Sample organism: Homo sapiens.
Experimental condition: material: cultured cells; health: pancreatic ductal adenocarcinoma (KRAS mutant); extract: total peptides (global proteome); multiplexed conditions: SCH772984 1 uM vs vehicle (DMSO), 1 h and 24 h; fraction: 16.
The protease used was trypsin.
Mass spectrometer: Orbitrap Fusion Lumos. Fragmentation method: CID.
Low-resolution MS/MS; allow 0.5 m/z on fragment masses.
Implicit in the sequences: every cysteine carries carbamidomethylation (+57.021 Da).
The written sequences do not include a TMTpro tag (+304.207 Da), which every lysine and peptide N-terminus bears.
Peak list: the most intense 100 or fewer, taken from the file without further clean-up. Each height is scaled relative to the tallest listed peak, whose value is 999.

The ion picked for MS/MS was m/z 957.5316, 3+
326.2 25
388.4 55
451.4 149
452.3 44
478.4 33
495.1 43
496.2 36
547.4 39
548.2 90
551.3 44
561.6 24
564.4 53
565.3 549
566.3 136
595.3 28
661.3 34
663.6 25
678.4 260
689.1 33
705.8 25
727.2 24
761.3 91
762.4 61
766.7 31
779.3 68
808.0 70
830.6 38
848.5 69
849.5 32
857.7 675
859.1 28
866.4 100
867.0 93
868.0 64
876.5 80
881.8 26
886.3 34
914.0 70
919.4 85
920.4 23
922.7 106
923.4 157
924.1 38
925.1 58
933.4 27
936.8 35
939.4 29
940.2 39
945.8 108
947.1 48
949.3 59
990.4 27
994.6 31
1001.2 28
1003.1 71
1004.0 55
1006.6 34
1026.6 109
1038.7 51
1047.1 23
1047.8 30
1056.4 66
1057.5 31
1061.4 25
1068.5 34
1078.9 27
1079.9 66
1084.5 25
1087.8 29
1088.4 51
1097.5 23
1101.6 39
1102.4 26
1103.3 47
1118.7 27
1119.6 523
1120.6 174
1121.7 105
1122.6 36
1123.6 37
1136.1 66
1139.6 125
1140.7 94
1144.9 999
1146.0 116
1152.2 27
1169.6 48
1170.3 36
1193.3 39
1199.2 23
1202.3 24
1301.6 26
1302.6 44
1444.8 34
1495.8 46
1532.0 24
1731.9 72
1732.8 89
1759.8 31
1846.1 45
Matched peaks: 451.4 y1, 452.3 y1 isotope, 548.2 y2-NH3, 565.3 y2, 566.3 y2 isotope, 678.4 y3, 761.3 b4, 779.3 y4, 857.7 b14-H2O 2+, 866.4 y5 or b14 2+, 876.5 y13 2+, 919.4 b6, 920.4 b6 isotope, 923.4 b15 2+, 1006.6 b7, 1026.6 y6, 1101.6 b8-H2O, 1119.6 b8, 1120.6 b8 isotope, 1139.6 y7, 1140.7 y7 isotope, 1144.9 b19-H2O 2+, 1444.8 b11, 1731.9 b14, 1732.8 b14 isotope
Ranked matches: {"NQTLSASLPLDSTVICSTINK": "firm"}
Modifications: only the fixed ones
Elemental formula: C111[13C]14H214N28[15N]4O41S
Precursor mass error: +0.5 ppm
Matched intensity: 60%
Source protein: Probable JmjC domain-containing histone demethylation protein 2C (JMJD1C, Q15652)
Position in protein: 1509-1529
Stretches of unproven order: N1-L4, S5-A6, P9-D11, S12-V14, C16-S17